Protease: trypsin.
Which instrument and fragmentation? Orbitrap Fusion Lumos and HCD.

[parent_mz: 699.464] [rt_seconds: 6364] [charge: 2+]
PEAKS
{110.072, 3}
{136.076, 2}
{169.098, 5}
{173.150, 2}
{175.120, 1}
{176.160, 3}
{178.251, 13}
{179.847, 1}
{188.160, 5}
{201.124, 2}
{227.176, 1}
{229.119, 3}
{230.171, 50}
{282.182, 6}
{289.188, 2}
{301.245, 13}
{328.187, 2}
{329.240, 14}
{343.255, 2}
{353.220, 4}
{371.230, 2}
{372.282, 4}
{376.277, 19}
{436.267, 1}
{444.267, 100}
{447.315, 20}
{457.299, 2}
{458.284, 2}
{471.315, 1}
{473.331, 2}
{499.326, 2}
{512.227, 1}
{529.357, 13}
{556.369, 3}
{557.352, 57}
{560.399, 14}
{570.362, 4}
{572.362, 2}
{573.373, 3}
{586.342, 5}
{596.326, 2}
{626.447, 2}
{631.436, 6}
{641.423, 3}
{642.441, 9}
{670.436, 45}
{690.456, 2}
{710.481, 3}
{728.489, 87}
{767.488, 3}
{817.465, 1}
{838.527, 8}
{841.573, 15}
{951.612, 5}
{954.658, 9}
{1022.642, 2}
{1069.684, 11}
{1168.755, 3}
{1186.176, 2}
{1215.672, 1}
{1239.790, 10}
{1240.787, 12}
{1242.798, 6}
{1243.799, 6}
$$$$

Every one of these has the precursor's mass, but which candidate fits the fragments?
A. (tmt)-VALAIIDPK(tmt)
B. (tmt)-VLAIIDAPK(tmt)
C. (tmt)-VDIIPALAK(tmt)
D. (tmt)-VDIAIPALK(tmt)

C, namely (tmt)-VDIIPALAK(tmt). The number of matched b and y ions is 5 for A, 6 for B, 16 for C and 10 for D.

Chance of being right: 0.99
Peak assignments:
376.277: y_1
447.315: y_2
560.399: y_3
631.436: y_4
728.489: y_5
841.573: y_6
954.658: y_7
1069.684: y_8
329.240: b_1
444.267: b_2
557.352: b_3
670.436: b_4
767.488: b_5
838.527: b_6
951.612: b_7
1022.642: b_8
301.245: a_1
529.357: a_3
642.441: a_4
690.456: prec-H2O^2
169.098: int(PA)
201.124: int(DI-CO)
227.176: int(II)
229.119: int(DI)
282.182: int(IPA)
353.220: int(PALA)
230.171: intact tag